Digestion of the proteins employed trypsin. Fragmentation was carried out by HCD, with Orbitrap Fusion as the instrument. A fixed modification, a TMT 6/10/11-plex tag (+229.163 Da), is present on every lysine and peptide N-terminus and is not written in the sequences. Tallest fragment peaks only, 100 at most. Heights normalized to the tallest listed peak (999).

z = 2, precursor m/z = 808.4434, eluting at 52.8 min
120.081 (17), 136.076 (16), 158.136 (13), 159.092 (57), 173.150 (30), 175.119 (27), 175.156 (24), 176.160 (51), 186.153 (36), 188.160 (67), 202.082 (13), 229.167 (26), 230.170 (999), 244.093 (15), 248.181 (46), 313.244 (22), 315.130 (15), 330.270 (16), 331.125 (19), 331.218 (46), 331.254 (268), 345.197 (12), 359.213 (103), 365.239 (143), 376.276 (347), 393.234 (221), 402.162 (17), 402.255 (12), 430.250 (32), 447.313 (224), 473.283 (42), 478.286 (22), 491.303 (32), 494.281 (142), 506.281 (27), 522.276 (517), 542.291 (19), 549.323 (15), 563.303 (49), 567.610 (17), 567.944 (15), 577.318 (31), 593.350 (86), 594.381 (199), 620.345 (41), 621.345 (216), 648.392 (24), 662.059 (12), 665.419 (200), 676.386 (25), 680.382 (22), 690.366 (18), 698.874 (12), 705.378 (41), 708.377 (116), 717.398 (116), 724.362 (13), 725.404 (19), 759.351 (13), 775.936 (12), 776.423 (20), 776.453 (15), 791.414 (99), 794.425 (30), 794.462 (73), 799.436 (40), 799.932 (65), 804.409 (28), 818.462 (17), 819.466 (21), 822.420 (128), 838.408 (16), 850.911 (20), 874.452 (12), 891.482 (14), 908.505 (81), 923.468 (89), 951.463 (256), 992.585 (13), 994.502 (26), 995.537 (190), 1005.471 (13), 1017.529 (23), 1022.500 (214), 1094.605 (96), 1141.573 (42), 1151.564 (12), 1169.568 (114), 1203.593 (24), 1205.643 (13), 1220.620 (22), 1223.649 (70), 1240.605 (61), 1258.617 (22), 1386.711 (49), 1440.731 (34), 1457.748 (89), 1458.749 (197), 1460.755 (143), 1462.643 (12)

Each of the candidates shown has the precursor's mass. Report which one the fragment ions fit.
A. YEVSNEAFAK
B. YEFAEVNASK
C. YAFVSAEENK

A; YEVSNEAFAK. Per candidate, the matched b and y ions number 18 for A, 7 for B and 4 for C.

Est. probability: 99%
Fragment ions: 376.28: y1; 447.31: y2; 594.38: y3; 665.42: y4; 794.46: y5; 908.51: y6; 995.54: y7; 1094.61: y8; 1223.65: y9; 393.23: b1; 522.28: b2; 621.35: b3; 708.38: b4; 822.42: b5; 951.46: b6; 1022.50: b7; 1169.57: b8; 1240.61: b9; 648.39: y4-NH3; 776.45: y5-H2O; 891.48: y6-NH3; 1205.64: y9-H2O; 690.37: b4-H2O; 804.41: b5-H2O; 1005.47: b7-NH3; 1151.56: b8-H2O; 365.24: a1; 494.28: a2; 593.35: a3; 680.38: a4; 794.43: a5; 923.47: a6; 994.50: a7; 1141.57: a8; 799.44: parent-H2O 2+; 799.93: parent-NH3 2+; 202.08: internal SN; 244.09: internal NE; 315.13: internal NEA; 331.13: internal SNE; 402.16: internal SNEA; 120.08: immonium F; 136.08: immonium Y; 230.17: tag ion